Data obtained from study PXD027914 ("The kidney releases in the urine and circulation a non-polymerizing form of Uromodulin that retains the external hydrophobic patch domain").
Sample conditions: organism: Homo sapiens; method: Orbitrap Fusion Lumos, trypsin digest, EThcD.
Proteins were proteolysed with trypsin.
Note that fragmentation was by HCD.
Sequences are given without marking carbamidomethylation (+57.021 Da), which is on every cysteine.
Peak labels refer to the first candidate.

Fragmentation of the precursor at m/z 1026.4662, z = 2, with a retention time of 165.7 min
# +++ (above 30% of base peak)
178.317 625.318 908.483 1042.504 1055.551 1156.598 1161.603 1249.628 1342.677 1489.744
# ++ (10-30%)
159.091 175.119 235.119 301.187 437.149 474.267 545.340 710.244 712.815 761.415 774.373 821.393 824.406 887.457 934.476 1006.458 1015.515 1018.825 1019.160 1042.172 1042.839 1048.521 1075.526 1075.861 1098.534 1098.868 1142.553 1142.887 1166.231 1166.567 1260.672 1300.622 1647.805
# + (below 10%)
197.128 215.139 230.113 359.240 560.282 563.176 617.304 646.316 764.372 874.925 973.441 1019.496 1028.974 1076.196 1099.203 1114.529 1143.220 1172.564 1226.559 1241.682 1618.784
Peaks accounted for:
175.12  y1+ +R
359.24  y3+ +LA
545.34  y5+ +SV
761.42  y7+ +SE
908.48  y8+ +F
1055.55  y9+ +F
1156.60  y10+ +T
1342.68  y11+ +W
1489.74  y12+ +F
1618.78  y13+ +E
563.18  b5+
710.24  b6+ +F
437.15  internal CEF
159.09  imm(W)
Ranked matches:
1. ASDCEFWTFFSESVLAR (0.99)
Molecular formula: C93H130N22O29S
Precursor mass error: +4.1 ppm
Intensity explained: 36%
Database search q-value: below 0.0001
Residues whose order the peaks leave open: A1-C4, S11-E12, S13-V14, L15-A16